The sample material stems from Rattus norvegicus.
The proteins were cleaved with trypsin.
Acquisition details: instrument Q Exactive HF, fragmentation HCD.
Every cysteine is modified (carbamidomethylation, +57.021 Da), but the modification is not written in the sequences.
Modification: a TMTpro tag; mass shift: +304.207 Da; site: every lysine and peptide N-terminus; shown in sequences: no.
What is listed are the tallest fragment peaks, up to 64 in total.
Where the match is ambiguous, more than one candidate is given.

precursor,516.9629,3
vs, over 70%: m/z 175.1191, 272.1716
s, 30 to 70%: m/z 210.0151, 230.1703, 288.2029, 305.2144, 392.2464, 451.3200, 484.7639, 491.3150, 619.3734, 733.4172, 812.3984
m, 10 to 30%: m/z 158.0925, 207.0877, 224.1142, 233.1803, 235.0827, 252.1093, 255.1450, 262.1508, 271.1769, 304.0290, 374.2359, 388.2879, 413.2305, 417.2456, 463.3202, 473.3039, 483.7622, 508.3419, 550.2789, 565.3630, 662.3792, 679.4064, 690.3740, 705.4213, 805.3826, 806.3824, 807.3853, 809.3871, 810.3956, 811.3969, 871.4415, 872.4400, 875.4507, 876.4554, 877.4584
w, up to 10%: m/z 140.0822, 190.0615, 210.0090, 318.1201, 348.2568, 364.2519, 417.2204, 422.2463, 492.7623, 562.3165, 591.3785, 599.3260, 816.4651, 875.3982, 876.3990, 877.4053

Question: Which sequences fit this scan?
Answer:
#1 SVQNHNNK | 99%

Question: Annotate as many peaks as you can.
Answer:
305.2144 intact tag
364.2519 a1
392.2464 b1
451.3200 y1
463.3202 a2
473.3039 b2-H2O
483.7622 b6-H2O²⁺
491.3150 b2
492.7623 b6²⁺
565.3630 y2
591.3785 a3
619.3734 b3
662.3792 y3-NH3
679.4064 y3
705.4213 a4
733.4172 b4
816.4651 y4

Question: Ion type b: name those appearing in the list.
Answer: b1, b2, b3, b4 and b6.